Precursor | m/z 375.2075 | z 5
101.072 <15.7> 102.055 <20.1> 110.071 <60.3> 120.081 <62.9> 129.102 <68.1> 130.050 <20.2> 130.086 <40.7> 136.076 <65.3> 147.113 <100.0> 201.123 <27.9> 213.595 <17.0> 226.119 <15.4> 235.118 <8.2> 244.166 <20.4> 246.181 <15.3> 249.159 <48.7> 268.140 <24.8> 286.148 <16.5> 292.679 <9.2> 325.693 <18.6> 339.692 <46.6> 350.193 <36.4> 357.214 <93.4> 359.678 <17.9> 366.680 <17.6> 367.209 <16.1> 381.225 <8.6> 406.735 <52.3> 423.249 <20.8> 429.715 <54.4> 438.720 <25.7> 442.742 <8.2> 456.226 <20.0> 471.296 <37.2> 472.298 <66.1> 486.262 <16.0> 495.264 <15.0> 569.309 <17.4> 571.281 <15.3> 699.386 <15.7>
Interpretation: ERVEPHQLAIDRPSPK
Confidence in the match: 99%
Could also be: nothing close
Chemical formula: C81H134N26O25 | Precursor error: -0.1 ppm | Share of listed intensity explained: 47% | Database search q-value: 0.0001 | Protein match: Alpha-tubulin N-acetyltransferase 1 (Atat1, Q8K341) | Residues: 147-162 | Taxon: Mus musculus | Residues whose order the peaks leave open: E1-R2, V3-Q7, R12-S14
Ions assigned: y1 (147.113); y2 (244.166); y5^2 (292.679); y6^2 (350.193); y7^2 (406.735); b2 (286.148); b7^2 (438.720); b8^2 (495.264); y1-H2O (129.102); y1-NH3 (130.086); b2-H2O (268.140); b3-H2O (367.209); b7-H2O^2 (429.715); b8-H2O^2 (486.262); a1 (102.055); int(PH) (235.118); imm. Q (101.072); imm. H (110.071)

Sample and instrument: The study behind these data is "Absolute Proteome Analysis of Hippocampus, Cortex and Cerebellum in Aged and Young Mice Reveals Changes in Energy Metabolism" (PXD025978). The specimen is from Mus musculus. Conditions of this sample: strain: C57BL/10J; extract: SDS lysate, MED FASP LysC and trypsin digest. Digestion was done with trypsin. Spectra from Q Exactive HF, fragmentation method HCD.